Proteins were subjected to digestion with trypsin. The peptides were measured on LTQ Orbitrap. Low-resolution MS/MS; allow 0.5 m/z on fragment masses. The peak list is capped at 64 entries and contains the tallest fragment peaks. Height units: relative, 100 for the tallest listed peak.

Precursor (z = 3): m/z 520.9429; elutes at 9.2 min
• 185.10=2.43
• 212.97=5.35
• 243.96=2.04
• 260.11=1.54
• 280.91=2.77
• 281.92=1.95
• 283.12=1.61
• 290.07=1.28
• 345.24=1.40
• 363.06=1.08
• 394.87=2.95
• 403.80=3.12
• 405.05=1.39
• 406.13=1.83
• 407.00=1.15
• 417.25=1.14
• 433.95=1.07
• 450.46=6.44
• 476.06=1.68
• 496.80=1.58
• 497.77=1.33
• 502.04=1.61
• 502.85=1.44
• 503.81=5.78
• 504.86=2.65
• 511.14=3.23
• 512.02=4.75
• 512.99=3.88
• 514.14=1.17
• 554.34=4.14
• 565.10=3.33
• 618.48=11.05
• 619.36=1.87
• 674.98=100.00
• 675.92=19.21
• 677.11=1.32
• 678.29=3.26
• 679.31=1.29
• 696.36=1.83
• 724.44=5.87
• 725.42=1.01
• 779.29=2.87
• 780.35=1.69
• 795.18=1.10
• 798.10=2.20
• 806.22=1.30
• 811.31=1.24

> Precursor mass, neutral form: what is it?
It comes to 1559.807 Da, via (m/z − 1.00728) × 3.

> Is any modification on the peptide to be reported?
Yes, it carries oxidation on M10.

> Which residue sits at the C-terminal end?
Residue: arginine (R).

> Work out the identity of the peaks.
ion	m/z
y11++	554.34
y12++ +Q	618.48
y13++ +L	674.98
y13+++	450.46
y14++ +V	724.44
b2 +IV	212.97
a2	185.10

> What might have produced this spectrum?
IVLQDGTAAM(ox)AGNKR, probability 99%

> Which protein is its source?
TonB-dependent receptor BfrD (bfrD, A0ABM9IQM6, Ralstonia pickettii), residues 596 to 610 (shared; other genes: 2).

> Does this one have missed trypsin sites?
missed=1; after K14.

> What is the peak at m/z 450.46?
The ion y13+++ gives the peak at m/z 450.46; it corresponds to the last 13 residues (LQDGTAAMAGNKR), charge 3+.

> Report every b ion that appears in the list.
b2.